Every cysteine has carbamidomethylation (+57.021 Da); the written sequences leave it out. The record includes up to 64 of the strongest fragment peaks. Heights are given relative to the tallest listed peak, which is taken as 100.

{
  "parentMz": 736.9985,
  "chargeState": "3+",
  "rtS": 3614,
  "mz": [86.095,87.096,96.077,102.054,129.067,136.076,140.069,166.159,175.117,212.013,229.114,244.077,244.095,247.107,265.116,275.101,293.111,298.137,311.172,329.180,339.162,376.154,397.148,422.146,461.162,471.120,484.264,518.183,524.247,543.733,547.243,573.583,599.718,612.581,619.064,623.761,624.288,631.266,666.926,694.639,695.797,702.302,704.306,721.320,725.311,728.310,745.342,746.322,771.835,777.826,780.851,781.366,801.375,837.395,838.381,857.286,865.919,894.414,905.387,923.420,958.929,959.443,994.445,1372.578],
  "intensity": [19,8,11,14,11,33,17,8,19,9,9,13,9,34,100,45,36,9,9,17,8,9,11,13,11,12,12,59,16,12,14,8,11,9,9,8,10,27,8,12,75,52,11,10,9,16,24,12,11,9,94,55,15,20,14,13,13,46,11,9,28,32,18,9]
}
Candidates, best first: {"EYEGGIAVGSHDPEMIDYAR": 0.99}
Molecular formula: C95H141N25O34S | Theoretical neutral mass: 2207.9793 Da | Precursor mass error: -2.6 ppm | Matched intensity: 63% | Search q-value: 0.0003 | Source protein: proline dehydrogenase (yusM, I3R1E5) | Residues: 192-211 | Organism: Haloferax mediterranei | Order not shown by the fragments: E1-Y2, G9-D12, P13-E14, M15-I16, D17-A19
Peak assignments: 86.095 = Imm-L/I, 102.054 = a(1), 136.076 = Imm-Y, 175.117 = y(1), 229.114 = ID internal, 265.116 = a(2), 275.101 = b(2)-H2O, 293.111 = b(2), 422.146 = b(3), 461.162 = b(4)-H2O, 518.183 = b(5)-H2O, 524.247 = y(4), 631.266 = b(6)-H2O, 695.797 = y(12) 2+, 702.302 = b(7)-H2O, 721.320 = b(14) 2+, 745.342 = y(13) 2+, 771.835 = y(14)-H2O 2+, 777.826 = b(15)-H2O 2+, 780.851 = y(14) 2+, 801.375 = b(8)-H2O, 837.395 = y(15) 2+, 865.919 = y(16) 2+, 894.414 = y(17) 2+, 958.929 = y(18) 2+, 994.445 = y(8), 1372.578 = y(12)-H2O

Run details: This one is from Haloferax mediterranei ATCC 33500. Sample conditions: strain: R-4 (ATCC 33500); material: membrane fraction (detergent micelles); genotype: wild type; treatment: anaerobic with 50 mM nitrate (denitrifying); time: 6 days anaerobic incubation; medium: 20% salt water with 0.5% yeast extract; extract: Triton X-100 solubilised membrane proteins; method: reversed-phase peptide LC, positive ESI QTOF, Auto MS/MS. Protein cleavage by trypsin. How were the ions fragmented? By CID.